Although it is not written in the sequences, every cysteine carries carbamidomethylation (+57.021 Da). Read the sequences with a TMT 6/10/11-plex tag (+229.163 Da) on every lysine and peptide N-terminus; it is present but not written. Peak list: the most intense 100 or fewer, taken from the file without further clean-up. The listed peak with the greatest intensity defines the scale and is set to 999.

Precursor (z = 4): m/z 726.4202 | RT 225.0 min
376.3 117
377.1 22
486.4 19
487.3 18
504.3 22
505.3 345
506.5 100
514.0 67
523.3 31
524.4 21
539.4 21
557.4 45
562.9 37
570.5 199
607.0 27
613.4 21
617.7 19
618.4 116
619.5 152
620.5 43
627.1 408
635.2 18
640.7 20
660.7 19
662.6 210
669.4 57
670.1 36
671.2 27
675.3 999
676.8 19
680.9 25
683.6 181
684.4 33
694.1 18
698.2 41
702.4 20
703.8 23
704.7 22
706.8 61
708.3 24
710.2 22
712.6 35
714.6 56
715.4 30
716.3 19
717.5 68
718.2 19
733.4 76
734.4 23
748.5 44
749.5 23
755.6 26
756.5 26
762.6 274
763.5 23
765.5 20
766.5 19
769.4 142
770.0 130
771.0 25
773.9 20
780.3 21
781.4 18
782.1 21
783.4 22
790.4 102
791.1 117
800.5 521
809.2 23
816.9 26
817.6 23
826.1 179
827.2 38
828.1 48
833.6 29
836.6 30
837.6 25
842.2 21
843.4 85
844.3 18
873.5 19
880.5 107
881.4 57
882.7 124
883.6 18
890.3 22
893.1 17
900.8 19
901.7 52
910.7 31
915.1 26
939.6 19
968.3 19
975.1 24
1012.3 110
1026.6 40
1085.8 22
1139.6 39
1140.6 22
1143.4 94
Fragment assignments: y1 (376.3); y2 (505.3); y3 (618.4); y4 (733.4); y5 (880.5); y6²⁺ (619.5); y7²⁺ (683.6); y9²⁺ (790.4); y10²⁺ (826.1); y11²⁺ (882.7); b3 (557.4); b7 (1026.6); b8 (1139.6); b8²⁺ (570.5); b9²⁺ (627.1); b10²⁺ (662.6); b12²⁺ (769.4); b14²⁺ (1012.3); b16²⁺ (1143.4); b3-H2O (539.4); y1 M+1 (377.1); y2 M+1 (506.5); y4 M+1 (734.4); y5 M+1 (881.4); b8 M+1 (1140.6)
Candidates: {"TILPNEELIADVQKFDIEK": "almost certain"}
Calculated mass: 2901.6672 Da
Bonds covered: 12 of 18
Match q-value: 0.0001
Peptide ends: one end was not made by the enzyme

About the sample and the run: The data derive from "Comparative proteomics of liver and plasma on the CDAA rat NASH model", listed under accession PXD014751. The sample was prepared from Rattus norvegicus. Recorded for this sample: strain: Han Wistar (RjHan:WI); time: 12 weeks on diet; diet: CDAA and CSAA animals mixed in one TMT plex. The proteins were cleaved with trypsin. For these measurements the instrument was Orbitrap Fusion Lumos and fragmentation was done by CID. Fragment tolerance: 0.5 m/z.